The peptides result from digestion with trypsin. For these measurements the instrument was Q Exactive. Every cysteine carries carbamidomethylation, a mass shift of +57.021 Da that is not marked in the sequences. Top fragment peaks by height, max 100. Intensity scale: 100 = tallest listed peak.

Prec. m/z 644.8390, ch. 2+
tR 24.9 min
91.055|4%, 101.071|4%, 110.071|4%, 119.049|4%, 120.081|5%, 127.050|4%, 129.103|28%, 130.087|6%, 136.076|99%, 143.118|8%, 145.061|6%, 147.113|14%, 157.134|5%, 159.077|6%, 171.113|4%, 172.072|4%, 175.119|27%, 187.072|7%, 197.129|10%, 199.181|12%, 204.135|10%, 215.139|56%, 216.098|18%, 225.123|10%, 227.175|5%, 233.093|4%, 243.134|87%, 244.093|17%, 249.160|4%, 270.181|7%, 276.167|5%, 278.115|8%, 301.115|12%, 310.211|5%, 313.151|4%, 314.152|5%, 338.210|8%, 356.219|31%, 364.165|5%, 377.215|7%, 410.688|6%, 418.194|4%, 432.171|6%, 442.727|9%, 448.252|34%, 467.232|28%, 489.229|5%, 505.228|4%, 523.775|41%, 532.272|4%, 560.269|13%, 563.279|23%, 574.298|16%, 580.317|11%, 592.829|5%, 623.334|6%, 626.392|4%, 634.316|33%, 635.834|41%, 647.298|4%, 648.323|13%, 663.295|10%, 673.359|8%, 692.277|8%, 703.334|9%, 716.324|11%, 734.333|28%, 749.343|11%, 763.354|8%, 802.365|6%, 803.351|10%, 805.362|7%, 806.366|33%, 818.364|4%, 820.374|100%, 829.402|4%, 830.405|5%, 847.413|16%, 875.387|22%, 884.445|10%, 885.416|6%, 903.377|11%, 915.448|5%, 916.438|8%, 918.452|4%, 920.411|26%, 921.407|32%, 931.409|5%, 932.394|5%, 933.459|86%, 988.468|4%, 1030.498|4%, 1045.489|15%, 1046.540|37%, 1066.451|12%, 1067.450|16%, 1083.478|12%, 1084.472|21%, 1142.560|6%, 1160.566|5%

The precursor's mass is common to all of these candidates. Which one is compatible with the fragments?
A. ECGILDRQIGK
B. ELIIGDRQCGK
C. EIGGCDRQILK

B fits best.

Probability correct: 99%
Labelled peaks: 147.113 = y1, 204.135 = y2, 364.165 = y3, 648.323 = y5, 763.354 = y6, 820.374 = y7, 410.688 = y7^2+, 933.459 = y8, 467.232 = y8^2+, 1046.540 = y9, 523.775 = y9^2+, 580.317 = y10^2+, 243.134 = b2, 356.219 = b3, 1142.560 = b10, 129.103 = y1-H2O, 130.087 = y1-NH3, 802.365 = y7-H2O, 803.351 = y7-NH3, 915.448 = y8-H2O, 916.438 = y8-NH3, 225.123 = b2-H2O, 338.210 = b3-H2O, 215.139 = a2, 635.834 = parent-H2O^2+, 143.118 = int IG-CO, 171.113 = int IG, 199.181 = int LI-CO, 227.175 = int LI, 101.071 = imm. Q